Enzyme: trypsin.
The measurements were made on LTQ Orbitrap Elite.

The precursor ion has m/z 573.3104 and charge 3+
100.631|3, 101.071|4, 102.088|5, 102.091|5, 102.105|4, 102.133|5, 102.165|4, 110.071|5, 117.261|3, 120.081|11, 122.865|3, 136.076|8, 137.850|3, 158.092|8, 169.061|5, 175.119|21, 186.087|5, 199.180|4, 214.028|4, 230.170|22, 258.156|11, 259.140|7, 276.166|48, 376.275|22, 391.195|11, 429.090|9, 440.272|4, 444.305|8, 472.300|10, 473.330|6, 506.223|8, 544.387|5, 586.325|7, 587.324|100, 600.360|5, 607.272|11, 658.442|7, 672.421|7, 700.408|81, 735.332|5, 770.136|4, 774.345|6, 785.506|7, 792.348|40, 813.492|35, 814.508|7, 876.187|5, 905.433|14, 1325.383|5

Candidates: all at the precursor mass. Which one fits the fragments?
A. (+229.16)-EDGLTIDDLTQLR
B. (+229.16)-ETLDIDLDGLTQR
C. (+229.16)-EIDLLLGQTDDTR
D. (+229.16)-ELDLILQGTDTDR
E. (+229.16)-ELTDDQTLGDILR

C ((+229.16)-EIDLLLGQTDDTR). The b and y ions that match come to 1 for A, 1 for B, 12 for C, 10 for D and 2 for E.

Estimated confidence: 99%
Matched peaks:
imm. Q 101.071
y1-NH3 158.092
y1 175.119
internal-GQ 186.087
tag ion 230.170
y2-H2O 258.156
y2-NH3 259.140
y2 276.166
y3 391.195
a2 444.305
b2 472.300
y4 506.223
b3 587.324
y5 607.272
b4 700.408
y6 735.332
y7-H2O 774.345
y7 792.348
b5 813.492
y8 905.433